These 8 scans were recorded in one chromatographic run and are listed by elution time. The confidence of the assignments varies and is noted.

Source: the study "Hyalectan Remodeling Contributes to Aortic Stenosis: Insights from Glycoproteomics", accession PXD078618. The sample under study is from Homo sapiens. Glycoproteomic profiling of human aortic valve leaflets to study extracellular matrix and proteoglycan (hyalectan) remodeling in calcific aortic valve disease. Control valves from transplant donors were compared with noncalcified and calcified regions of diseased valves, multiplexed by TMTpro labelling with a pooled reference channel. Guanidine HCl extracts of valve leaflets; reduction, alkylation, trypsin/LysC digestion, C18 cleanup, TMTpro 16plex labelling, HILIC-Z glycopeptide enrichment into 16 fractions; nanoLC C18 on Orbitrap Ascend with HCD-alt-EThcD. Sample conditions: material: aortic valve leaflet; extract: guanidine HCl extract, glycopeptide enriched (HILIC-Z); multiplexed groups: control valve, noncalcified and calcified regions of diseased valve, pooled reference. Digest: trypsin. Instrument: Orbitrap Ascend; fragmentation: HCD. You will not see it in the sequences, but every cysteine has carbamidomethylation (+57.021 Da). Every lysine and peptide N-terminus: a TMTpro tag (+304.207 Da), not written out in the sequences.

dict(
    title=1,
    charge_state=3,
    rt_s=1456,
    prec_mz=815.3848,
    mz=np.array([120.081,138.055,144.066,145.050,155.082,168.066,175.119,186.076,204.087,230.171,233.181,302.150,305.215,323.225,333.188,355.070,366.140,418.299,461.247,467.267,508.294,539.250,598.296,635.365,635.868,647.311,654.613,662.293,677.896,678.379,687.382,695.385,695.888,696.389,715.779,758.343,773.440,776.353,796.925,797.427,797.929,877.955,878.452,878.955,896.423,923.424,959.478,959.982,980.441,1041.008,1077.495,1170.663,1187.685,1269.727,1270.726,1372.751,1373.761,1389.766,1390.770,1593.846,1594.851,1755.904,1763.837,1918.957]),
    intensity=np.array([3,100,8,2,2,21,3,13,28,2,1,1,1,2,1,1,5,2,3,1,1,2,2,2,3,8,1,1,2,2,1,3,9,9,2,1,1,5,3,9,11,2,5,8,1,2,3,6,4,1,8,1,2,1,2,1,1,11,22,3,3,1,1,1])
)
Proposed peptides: {"ITLHEN(HexNAc3Hex4)R": "high, 90%"}
Fragment ions:
138.055,ox HexNAc fragment
144.066,ox HexNAc fragment
168.066,ox HexNAc-2H2O
175.119,y1
186.076,ox HexNAc-H2O
204.087,ox HexNAc
305.215,intact tag
366.140,ox HexHexNAc
418.299,b1
695.385,Y1^2
796.925,Y2^2
877.955,Y3^2
1389.766,Y1

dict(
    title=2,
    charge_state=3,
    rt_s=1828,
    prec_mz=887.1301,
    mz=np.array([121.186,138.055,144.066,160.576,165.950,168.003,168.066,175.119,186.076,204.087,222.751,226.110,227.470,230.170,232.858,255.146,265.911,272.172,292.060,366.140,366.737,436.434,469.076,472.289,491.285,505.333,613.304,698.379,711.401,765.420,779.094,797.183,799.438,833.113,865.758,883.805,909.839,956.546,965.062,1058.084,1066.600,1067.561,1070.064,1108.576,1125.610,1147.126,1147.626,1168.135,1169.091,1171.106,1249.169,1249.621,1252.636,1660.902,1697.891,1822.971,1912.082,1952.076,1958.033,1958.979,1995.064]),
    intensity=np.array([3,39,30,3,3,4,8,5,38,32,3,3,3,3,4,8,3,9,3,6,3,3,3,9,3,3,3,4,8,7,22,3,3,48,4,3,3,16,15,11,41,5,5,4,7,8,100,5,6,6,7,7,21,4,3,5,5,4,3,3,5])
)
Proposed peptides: {"ISARPTTVTPETVPR + O-linked sugar of composition HexNAc2Hex2 (+730.264 Da) (site open)": "high, 90%"}
Fragment ions:
138.055,ox HexNAc fragment
144.066,ox HexNAc fragment
168.066,ox HexNAc-2H2O
175.119,y1
186.076,ox HexNAc-H2O
204.087,ox HexNAc
255.146,y2-NH3
272.172,y2
366.140,ox HexHexNAc
366.737,b4^2
472.289,y4
505.333,b2
698.379,y6
711.401,Y1^3
799.438,y7
965.062,Y0^2
1066.600,Y1^2

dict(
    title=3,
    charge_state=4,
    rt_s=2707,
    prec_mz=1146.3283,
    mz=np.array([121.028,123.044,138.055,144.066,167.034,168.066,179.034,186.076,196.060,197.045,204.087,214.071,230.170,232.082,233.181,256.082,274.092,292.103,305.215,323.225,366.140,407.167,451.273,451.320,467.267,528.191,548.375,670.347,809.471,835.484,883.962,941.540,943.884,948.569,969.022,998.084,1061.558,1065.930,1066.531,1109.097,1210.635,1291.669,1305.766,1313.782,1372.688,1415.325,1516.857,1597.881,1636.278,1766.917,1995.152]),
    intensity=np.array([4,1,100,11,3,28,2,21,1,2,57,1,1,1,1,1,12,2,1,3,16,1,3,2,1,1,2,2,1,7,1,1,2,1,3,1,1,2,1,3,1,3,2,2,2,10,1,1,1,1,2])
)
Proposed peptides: {"TQLAKN(HexNAc5Hex4NeuAc1)ETLALPAESK selected as M+1": "high, 90%"}
Fragment ions:
138.055,ox HexNAc fragment
144.066,ox HexNAc fragment
168.066,ox HexNAc-2H2O
186.076,ox HexNAc-H2O
204.087,ox HexNAc
274.092,ox NeuAc-H2O
292.103,ox NeuAc
305.215,intact tag
366.140,ox HexHexNAc
451.320,y1
528.191,ox Hex2HexNAc
835.484,y5
943.884,Y1^3
948.569,y6
1313.782,Y0^2
1415.325,Y1^2
1516.857,Y2^2
1597.881,Y3^2

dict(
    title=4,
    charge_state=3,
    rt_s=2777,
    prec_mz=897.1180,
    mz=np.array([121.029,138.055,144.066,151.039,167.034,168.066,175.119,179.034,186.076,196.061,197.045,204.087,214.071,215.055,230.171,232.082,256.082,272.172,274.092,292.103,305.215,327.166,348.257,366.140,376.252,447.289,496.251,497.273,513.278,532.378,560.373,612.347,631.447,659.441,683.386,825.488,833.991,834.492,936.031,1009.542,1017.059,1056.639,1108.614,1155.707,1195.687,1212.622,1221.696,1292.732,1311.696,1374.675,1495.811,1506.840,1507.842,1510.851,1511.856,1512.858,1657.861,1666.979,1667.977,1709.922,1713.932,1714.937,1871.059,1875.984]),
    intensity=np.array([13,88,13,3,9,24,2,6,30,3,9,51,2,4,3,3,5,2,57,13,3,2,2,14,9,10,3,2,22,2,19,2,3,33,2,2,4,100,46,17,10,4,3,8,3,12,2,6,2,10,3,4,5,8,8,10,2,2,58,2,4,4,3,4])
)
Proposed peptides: {"AALVPTQAVPGSPR with O-linked sugar of composition HexNAc2Hex2NeuAc1 (+1021.360 Da) (unlocalised)": "high, 90%"}
Fragment ions:
138.055,ox HexNAc fragment
144.066,ox HexNAc fragment
168.066,ox HexNAc-2H2O
175.119,y1
186.076,ox HexNAc-H2O
204.087,ox HexNAc
272.172,y2
274.092,ox NeuAc-H2O
292.103,ox NeuAc
305.215,intact tag
327.166,int. PTQ
348.257,a1
366.140,ox HexHexNAc
376.252,b1
447.289,b2
496.251,y5-NH3
497.273,int. PTQAV
513.278,y5
532.378,a3
560.373,b3
612.347,y6
631.447,a4
659.441,b4
683.386,y7
834.492,Y0^2
936.031,Y1^2
1009.542,y10
1056.639,b8
1108.614,y11
1155.707,b9
1221.696,y12
1292.732,y13
1667.977,Y0
1871.059,Y1

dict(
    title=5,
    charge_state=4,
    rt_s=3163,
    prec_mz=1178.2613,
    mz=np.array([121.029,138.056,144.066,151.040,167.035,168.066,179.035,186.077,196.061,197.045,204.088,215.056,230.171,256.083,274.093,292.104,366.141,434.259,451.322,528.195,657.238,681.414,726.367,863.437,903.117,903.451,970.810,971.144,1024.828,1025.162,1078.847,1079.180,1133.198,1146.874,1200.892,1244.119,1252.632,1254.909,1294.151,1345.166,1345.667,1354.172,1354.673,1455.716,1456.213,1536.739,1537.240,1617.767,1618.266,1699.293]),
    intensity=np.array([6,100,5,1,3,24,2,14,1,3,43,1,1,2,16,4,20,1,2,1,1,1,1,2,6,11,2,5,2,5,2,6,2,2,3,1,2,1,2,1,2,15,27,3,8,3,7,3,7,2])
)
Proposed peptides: {"EYESYSDFERN(HexNAc4Hex5NeuAc2)VTEK selected as M+1": "high, 90%"}
Fragment ions:
138.056,ox HexNAc fragment
144.066,ox HexNAc fragment
168.066,ox HexNAc-2H2O
186.077,ox HexNAc-H2O
204.088,ox HexNAc
274.093,ox NeuAc-H2O
292.104,ox NeuAc
366.141,ox HexHexNAc
434.259,b1
451.322,y1
528.195,ox Hex2HexNAc
657.238,ox HexHexNAcNeuAc
681.414,y3
726.367,b3
903.117,Y1^3
903.451,Y1^3 M+1
970.810,Y2^3
971.144,Y2^3 M+1
1024.828,Y3^3
1025.162,Y3^3 M+1
1078.847,Y4^3
1079.180,Y4^3 M+1
1252.632,Y0^2
1354.172,Y1^2
1354.673,Y1^2 M+1
1455.716,Y2^2
1456.213,Y2^2 M+1
1536.739,Y3^2
1537.240,Y3^2 M+1
1617.767,Y4^2
1618.266,Y4^2 M+1

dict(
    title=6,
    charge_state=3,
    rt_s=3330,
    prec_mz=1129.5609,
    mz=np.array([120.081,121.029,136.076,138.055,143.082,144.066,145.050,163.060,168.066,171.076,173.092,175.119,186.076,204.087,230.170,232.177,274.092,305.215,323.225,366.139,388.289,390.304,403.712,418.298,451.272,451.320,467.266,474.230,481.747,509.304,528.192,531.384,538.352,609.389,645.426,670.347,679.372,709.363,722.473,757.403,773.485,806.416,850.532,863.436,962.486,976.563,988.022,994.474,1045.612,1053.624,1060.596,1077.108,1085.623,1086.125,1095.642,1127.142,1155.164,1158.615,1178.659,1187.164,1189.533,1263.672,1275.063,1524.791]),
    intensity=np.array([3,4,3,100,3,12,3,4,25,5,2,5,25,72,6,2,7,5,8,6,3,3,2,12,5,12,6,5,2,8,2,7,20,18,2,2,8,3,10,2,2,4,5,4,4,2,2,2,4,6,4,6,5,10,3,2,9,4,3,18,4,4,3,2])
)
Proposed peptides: {"ILNQTADM(ox)LQLASK with an N-glycan of about 1216 Da, composition not settled": "high, 90%"}
Fragment ions:
138.055,ox HexNAc fragment
144.066,ox HexNAc fragment
168.066,ox HexNAc-2H2O
173.092,int. TA
186.076,ox HexNAc-H2O
204.087,ox HexNAc
305.215,intact tag
366.139,ox HexHexNAc
390.304,a1
418.298,b1
451.320,y1
528.192,ox Hex2HexNAc
531.384,b2
538.352,y2
609.389,y3
645.426,b3
722.473,y4
773.485,b4
850.532,y5
1060.596,b7
1085.623,Y0^2
1086.125,Y0^2 M+1
1187.164,Y1^2

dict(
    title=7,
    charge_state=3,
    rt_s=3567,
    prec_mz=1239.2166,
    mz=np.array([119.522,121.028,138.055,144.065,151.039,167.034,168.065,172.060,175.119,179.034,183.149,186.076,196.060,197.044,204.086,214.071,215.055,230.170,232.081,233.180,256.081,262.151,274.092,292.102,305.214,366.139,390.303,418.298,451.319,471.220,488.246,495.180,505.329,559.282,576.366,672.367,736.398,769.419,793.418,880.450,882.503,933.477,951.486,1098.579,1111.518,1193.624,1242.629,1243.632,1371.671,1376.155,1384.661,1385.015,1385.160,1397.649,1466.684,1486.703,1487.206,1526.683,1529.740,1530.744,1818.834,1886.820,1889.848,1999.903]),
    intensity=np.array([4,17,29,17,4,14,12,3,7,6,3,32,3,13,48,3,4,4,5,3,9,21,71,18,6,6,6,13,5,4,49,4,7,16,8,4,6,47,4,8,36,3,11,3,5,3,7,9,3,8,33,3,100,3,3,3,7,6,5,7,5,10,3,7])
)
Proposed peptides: {"LSACGSACQGTEGSTDLPLAPESR and O-linked sugar of composition HexNAc1Hex1NeuAc2 (+947.323 Da), position not fixed by the fragments": "high, 90%"}
Fragment ions:
138.055,ox HexNAc fragment
144.065,ox HexNAc fragment
168.065,ox HexNAc-2H2O
175.119,y1
186.076,ox HexNAc-H2O
204.086,ox HexNAc
262.151,y2
274.092,ox NeuAc-H2O
292.102,ox NeuAc
305.214,intact tag
366.139,ox HexHexNAc
390.303,a1
418.298,b1
471.220,y4-NH3
488.246,y4
505.329,b2
559.282,y5
576.366,b3
672.367,y6
736.398,b4
769.419,y7
793.418,b5
880.450,b6
882.503,y8
933.477,b7-H2O
951.486,b7
1098.579,y10
1111.518,b8
1242.629,y12
1243.632,y12 M+1
1371.671,y13
1384.661,Y0^2
1385.160,Y0^2 M+1
1397.649,b11
1526.683,b12
1529.740,y15
1530.744,y15 M+1
1886.820,b16
1999.903,b17

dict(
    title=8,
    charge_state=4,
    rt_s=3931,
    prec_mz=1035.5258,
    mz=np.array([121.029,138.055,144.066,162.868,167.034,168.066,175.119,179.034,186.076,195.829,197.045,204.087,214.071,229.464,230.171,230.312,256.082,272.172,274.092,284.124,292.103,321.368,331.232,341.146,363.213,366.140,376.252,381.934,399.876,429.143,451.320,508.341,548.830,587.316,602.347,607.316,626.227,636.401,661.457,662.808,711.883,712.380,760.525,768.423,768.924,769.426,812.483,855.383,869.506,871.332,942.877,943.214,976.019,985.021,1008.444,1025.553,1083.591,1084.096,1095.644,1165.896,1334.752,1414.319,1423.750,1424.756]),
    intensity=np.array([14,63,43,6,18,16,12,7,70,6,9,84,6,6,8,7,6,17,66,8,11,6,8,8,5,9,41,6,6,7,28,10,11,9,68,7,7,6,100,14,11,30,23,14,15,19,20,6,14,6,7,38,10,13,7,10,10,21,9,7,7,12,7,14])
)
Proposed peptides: unidentified